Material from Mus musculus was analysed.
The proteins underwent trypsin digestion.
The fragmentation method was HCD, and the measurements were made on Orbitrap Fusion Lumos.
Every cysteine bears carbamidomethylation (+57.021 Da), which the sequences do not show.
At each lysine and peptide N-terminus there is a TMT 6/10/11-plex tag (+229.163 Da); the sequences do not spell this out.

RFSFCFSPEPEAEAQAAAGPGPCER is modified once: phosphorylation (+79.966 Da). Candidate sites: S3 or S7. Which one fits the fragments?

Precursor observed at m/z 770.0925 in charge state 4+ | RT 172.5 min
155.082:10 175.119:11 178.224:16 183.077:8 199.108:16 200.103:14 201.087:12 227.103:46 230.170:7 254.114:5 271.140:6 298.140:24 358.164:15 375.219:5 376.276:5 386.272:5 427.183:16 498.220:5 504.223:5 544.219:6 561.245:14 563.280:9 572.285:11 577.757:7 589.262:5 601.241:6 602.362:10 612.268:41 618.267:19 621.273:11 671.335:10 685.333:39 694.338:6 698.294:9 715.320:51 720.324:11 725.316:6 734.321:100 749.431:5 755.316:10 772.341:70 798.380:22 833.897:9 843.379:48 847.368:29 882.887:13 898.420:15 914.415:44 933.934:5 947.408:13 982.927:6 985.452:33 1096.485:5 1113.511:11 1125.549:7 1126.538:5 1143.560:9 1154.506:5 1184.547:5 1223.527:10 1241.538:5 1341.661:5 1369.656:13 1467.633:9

Modification at S3 explains b5(2+) at 504.223, b6(2+) at 577.757 and b6 at 1154.506; modification at S7 does not. The modified site is S3, giving RFS[Phospho]FCFSPEPEAEAQAAAGPGPCER.

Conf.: near certain, 99%
Explained peaks:
* 155.082 = internal GP
* 175.119 = y1
* 183.077 = internal EA-H2O
* 199.108 = internal PE-CO
* 200.103 = internal AQ
* 201.087 = internal EA
* 227.103 = internal PE
* 230.170 = cleaved tag
* 271.140 = internal AQA
* 298.140 = internal PEA
* 358.164 = y6(2+)
* 375.219 = b4-H3PO4(2+)
* 386.272 = b1
* 427.183 = internal EPEA
* 498.220 = internal PEAEA
* 504.223 = b5(2+)
* 544.219 = y4-NH3
* 561.245 = y4
* 572.285 = b7-H3PO4(2+)
* 577.757 = b6(2+)
* 601.241 = y5-NH3
* 602.362 = b3-H3PO4
* 612.268 = b7-H2O(2+)
* 618.267 = y5
* 621.273 = b7(2+)
* 685.333 = b9-H3PO4(2+)
* 698.294 = y6-NH3
* 715.320 = y6
* 725.316 = b9-H2O(2+)
* 734.321 = b9(2+)
* 749.431 = b4-H3PO4
* 755.316 = y7-NH3
* 772.341 = y7
* 798.380 = b11-H3PO4(2+)
* 833.897 = b12-H3PO4(2+)
* 843.379 = y8
* 847.368 = b11(2+)
* 882.887 = b12(2+)
* 898.420 = b13-H3PO4(2+)
* 914.415 = y9
* 933.934 = b14-H3PO4(2+)
* 947.408 = b13(2+)
* 982.927 = b14(2+)
* 985.452 = y10
* 1096.485 = y11-NH3
* 1113.511 = y11
* 1143.560 = b7-H3PO4
* 1154.506 = b6
* 1184.547 = y12
* 1223.527 = b7-H2O
* 1241.538 = b7
* 1369.656 = b9-H3PO4
* 1467.633 = b9